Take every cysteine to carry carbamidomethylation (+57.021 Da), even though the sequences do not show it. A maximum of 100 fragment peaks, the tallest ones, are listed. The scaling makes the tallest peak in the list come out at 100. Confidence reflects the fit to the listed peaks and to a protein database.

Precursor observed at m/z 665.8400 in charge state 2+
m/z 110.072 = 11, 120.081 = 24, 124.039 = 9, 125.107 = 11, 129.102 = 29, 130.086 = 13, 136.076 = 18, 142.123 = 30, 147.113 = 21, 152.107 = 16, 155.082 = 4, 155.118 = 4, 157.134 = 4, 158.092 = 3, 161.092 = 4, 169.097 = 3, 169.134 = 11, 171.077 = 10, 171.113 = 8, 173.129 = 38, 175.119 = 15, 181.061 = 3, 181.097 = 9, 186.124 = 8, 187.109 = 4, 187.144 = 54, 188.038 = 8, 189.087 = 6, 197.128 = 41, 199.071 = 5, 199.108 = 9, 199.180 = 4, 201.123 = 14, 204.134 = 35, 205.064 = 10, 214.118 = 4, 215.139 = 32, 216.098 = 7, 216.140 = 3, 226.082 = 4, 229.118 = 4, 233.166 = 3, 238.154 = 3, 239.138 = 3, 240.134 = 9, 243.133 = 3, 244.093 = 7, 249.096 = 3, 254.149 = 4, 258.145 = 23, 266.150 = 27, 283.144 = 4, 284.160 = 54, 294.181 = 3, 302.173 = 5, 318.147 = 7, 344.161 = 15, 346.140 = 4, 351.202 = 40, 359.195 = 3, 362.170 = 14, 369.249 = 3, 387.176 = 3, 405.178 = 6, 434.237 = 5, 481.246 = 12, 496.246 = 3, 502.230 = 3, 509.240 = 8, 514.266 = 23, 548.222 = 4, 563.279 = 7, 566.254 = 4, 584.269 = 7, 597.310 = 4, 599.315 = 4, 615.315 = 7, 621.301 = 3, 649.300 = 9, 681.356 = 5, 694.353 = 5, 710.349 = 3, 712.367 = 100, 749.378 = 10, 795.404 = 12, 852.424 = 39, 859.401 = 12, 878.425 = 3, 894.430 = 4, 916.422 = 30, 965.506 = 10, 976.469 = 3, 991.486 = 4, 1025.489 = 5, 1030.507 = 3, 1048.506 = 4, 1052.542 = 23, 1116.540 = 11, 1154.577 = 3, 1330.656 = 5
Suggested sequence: LTSLGM[Oxidation]PTYFGK
Conf.: very strong, 99%
PTMs: oxidation on M6 | Molecular formula: C61H95N13O18S | Explained intensity: 71% | Bonds covered: 10 of 11 | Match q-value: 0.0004 | Observed mass: 1329.665 Da | Residues whose order the peaks leave open: L1-T2
What each peak is: imm(F) = 120.081, y1-H2O = 129.102, y1-NH3 = 130.086, imm(Y) = 136.076, y1 = 147.113, internal TS-CO = 161.092, internal TS-H2O = 171.077, internal LG = 171.113, internal SL-CO = 173.129, internal PT-H2O = 181.097, y2-H2O = 186.124, y2-NH3 = 187.109, a2 = 187.144, internal TS = 189.087, b2-H2O = 197.128, internal PT = 199.108, internal SL = 201.123, y2 = 204.134, internal GM[Oxidation] = 205.064, b2 = 215.139, internal SLG-H2O = 240.134, internal SLG = 258.145, b3-H2O = 284.160, b3 = 302.173, internal LGM[Oxidation] = 318.147, internal PTY-H2O = 344.161, y3 = 351.202, internal TSLG = 359.195, internal PTY = 362.170, internal SLGM[Oxidation] = 405.178, internal PTYF = 509.240, y4 = 514.266, y5 = 615.315, y6-H2O = 694.353, y6 = 712.367, y7-CH4SO = 795.404, y8-CH4SO = 852.424, y7 = 859.401, y8 = 916.422, y9-CH4SO = 965.506, y10-CH4SO = 1052.542, y10 = 1116.540

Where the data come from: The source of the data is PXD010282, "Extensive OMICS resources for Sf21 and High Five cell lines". The study covers Spodoptera frugiperda and Trichoplusia ni. The sample: strain: Sf21; material: cells; extract: tryptic peptides, high pH reversed-phase prefractionated; method: MaxQuant Andromeda peak list, HCD FTMS. The proteins underwent trypsin digestion. The software merged each recognised isotope cluster into one peak at charge 1.